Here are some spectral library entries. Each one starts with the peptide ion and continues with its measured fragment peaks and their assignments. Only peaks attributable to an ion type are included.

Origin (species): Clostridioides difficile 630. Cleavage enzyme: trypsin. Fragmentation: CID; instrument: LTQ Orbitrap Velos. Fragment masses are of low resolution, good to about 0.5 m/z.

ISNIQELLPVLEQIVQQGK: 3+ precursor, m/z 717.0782
  332.23=8 "y3"
  443.34=8 "y4-NH3"
  460.30=21 "y4"
  461.30=4 "y4 iso1"
  554.57=4 "b10^2"
  556.35=4 "b5"
  559.40=36 "y5"
  560.42=8 "y5 iso1"
  611.23=11 "b11^2 or y11-H2O^2"
  620.12=35 "y11^2"
  672.53=13 "y6"
  673.45=4 "y6 iso1"
  676.71=15 "y12^2"
  685.43=7 "b6"
  739.43=5 "b13^2"
  796.20=46 "b14^2"
  798.50=26 "b7"
  799.52=7 "b7 iso1"
  800.54=9 "y7"
  845.76=30 "b15^2"
  893.66=7 "b8-H2O"
  894.58=11 "b8-NH3"
  895.54=5 "b8-NH3 iso1"
  911.43=100 "b8"
  912.59=26 "b8 iso1"
  929.67=9 "y8"
  973.92=13 "b17^2"
  1002.36=19 "b18^2"
  1107.69=12 "b10"
  1108.72=5 "b10 iso1"
  1238.78=5 "y11"
Confidence: high